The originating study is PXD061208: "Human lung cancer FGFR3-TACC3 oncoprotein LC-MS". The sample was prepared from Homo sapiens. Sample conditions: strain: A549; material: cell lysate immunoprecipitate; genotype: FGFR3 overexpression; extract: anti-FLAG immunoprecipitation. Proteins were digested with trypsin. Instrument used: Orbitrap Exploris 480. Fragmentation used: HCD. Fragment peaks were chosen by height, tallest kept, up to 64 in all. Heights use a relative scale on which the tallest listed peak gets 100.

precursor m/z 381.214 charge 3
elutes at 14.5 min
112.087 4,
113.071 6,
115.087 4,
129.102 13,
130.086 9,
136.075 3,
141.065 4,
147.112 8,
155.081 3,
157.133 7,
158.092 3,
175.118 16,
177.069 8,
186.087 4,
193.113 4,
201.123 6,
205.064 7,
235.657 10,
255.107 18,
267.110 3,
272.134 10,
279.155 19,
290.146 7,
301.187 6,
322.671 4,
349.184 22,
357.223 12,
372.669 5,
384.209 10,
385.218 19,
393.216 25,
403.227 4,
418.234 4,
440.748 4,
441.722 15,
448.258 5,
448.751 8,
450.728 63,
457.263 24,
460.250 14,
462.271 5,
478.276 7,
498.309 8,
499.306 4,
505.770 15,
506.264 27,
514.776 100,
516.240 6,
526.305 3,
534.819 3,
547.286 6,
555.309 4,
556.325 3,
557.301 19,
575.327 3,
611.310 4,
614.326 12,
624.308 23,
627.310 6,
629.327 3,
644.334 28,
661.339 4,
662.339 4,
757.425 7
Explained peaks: 147.112 is y1 +K, 418.234 is y3 +RD, 547.286 is y4 +E, 644.334 is y5 +P, 322.671 is y5^2, 757.425 is y6 +I, 457.263 is y7^2 +R, 514.776 is y8^2 +D, 385.218 is b3 +IDR, 193.113 is b3^2, 440.748 is b7^2, 129.102 is y1-H2O, 130.086 is y1-NH3, 627.310 is y5-NH3, 448.258 is y7-H2O^2, 448.751 is y7-NH3^2, 505.770 is y8-H2O^2, 506.264 is y8-NH3^2, 201.123 is a2, 357.223 is a3, 272.134 is DR internal, 112.087 is Imm-R-NH3
Top candidate: IDRIPERDK (high)
Mods: none
Elemental formula: C48H84N16O16
Theoretical neutral mass: 1140.6251 Da
Source protein: Regulator of nonsense transcripts 3B (UPF3B, Q9BZI7)
Residues whose order the peaks leave open: none